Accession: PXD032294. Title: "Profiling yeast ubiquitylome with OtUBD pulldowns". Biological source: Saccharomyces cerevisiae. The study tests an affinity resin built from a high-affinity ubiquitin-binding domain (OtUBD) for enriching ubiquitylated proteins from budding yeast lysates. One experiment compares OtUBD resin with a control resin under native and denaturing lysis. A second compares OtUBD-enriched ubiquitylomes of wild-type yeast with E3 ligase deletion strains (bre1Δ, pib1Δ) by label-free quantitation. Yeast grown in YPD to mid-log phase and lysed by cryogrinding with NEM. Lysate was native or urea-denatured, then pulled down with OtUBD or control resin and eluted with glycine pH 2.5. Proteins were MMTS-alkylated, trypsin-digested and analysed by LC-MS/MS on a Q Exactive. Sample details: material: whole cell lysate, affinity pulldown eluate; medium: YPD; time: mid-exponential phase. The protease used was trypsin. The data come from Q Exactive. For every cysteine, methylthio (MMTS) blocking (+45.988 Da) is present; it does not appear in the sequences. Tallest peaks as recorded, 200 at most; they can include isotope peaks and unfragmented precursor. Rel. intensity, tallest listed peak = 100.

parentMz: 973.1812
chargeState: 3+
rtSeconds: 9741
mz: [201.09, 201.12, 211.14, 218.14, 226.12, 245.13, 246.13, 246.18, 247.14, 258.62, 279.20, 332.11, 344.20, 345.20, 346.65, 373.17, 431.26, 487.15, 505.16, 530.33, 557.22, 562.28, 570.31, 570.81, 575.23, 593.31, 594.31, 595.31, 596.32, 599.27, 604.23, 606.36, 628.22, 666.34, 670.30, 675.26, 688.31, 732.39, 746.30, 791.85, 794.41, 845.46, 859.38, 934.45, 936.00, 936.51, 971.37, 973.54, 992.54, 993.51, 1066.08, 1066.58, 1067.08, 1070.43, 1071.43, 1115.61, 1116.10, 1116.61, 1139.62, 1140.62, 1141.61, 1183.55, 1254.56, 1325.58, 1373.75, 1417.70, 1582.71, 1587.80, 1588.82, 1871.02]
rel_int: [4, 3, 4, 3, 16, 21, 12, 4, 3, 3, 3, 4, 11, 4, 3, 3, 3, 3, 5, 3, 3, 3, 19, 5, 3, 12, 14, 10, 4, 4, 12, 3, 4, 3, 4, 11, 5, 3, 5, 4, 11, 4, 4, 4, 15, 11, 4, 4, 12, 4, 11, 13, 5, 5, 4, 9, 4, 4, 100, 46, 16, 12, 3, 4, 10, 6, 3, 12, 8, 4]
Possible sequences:
  ATAESDLVFLGLIGIYDPPRNETAGAVK 90%
Calculated monoisotopic mass: 2916.5233 Da; Precursor error: -0.5 ppm; Explained intensity: 58%; Bond coverage: 10 of 27; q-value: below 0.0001; Residues the ladder does not order: A1-E4, S5-D6, G11-I13, G14-I15, Y16-D17, P18-A26, V27-K28
Ion assignments:
246.18 → y2 +VK
1139.62 → y11
570.31 → y11^2+
1417.70 → y13 +YD
1587.80 → y15 +GI
794.41 → y15^2+
936.00 → y18^2+ +GLI
992.54 → y19^2+ +L
1066.08 → y20^2+ +F
1115.61 → y21^2+ +V
373.17 → b4
575.23 → b6 +SD
688.31 → b7 +L
934.45 → b9 +VF
226.12 → b3-H2O
557.22 → b6-H2O
670.30 → b7-H2O
201.09 → int(AE)
332.11 → int(ESD)
431.26 → int(FLGL)
570.81 → y11^2+ 13C
936.51 → y18^2+ 13C
1066.58 → y20^2+ 13C
1067.08 → y20^2+ 13C2
1140.62 → y11 13C
1141.61 → y11 13C2